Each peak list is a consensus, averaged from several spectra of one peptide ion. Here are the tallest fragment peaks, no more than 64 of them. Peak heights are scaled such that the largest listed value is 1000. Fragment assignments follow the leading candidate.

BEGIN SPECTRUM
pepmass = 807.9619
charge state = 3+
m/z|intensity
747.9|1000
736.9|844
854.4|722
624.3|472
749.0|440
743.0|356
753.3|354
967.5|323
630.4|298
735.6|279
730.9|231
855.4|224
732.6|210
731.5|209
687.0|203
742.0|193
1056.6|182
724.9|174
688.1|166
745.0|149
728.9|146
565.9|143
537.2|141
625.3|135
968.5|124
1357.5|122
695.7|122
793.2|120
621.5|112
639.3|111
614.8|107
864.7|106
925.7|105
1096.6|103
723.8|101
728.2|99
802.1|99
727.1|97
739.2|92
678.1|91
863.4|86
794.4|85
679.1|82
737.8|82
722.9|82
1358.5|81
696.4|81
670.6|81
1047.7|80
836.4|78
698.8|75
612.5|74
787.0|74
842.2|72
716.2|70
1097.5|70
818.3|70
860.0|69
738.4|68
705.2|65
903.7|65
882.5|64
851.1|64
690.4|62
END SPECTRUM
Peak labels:
537.2 y4
624.3 y5 +S
753.3 y6 +E
854.4 y7 +T
967.5 y8 +L
1096.6 y9 +E
882.5 y14^2
1056.6 y17^2 +TC(+57.02)S
728.2 b11^2
836.4 y7-H2O
745.0 y12-H2O^2
614.8 b10-H3PO4^2
1357.5 b11-H3PO4
851.1 b14-H3PO4^2
802.1 precursor-H2O^3
625.3 y5+i
855.4 y7+i
968.5 y8+i
1097.5 y9+i
1358.5 b11-H3PO4+i
ID: ET(+79.97)TC(+57.02)SKES(+79.97)NEELTESC(+57.02)ETK (0.35); or ETT(+79.97)C(+57.02)SKES(+79.97)NEELTESC(+57.02)ETK (0.25); or ET(+79.97)TC(+57.02)S(+79.97)KESNEELTESC(+57.02)ETK (0.15); or ETT(+79.97)C(+57.02)S(+79.97)KESNEELTESC(+57.02)ETK (0.10); or none of these (0.15)
The site of the modification is ambiguous.

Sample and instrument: Sample from Plasmodium falciparum. The experiment used CID for fragmentation. Fragment masses are of low resolution, good to about 0.5 m/z.